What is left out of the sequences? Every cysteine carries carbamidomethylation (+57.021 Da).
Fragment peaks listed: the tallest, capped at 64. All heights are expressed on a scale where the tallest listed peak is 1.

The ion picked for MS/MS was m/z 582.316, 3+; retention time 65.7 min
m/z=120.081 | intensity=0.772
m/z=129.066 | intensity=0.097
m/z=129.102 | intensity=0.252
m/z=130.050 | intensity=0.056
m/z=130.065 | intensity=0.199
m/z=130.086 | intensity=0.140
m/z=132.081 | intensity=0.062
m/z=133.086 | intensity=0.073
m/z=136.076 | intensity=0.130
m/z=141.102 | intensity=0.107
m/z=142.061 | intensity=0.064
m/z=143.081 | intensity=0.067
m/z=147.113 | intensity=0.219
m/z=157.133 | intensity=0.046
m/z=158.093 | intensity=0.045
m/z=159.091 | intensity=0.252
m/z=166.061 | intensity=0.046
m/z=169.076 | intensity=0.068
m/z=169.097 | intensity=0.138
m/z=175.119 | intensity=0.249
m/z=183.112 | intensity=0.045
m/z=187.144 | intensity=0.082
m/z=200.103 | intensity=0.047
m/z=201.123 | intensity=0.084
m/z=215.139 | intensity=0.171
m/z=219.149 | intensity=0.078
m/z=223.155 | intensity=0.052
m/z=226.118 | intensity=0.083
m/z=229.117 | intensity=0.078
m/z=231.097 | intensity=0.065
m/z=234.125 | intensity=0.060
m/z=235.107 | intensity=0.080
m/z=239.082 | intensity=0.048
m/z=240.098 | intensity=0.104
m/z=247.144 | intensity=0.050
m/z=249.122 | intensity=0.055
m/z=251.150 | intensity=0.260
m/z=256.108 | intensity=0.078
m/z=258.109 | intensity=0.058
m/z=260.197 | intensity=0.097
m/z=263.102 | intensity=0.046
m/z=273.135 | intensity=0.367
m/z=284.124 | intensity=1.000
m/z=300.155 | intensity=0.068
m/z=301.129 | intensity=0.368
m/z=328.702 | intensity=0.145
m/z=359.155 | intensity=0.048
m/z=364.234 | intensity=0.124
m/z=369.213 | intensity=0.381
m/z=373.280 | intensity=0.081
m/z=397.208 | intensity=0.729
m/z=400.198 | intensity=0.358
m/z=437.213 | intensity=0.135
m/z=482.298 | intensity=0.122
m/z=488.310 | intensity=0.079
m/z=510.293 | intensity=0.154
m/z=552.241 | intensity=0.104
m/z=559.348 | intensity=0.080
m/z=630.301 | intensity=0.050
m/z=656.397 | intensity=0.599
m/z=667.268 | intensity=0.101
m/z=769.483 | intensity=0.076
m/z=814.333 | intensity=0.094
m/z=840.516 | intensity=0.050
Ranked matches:
1. NWVFTEQALPADLIK	high, 99%
PTMs: none
Elemental formula: C82H125N19O23
Calculated monoisotopic mass: 1743.9196 Da
Matched intensity: 60%
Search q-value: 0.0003
Precursor neutral mass: 1743.926 Da
Marked peaks: 284.124: internal PAD, 120.081: imm(F), 397.208: internal LPAD, 656.397: y6, 301.129: b2, 273.135: a2, 400.198: b3, 159.091: imm(W), 129.102: y1-H2O, 147.113: y1, 510.293: internal PADLI, 328.702: y6++, 130.086: y1-NH3, 260.197: y2, 187.144: y3++, 373.280: y3, 559.348: y5, 488.310: y4, 769.483: y7, 300.155: internal ADL, 630.301: b5-H2O, 840.516: y8, 359.155: internal TEQ

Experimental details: Peptides were produced with trypsin as the protease. MS/MS fragmentation: HCD.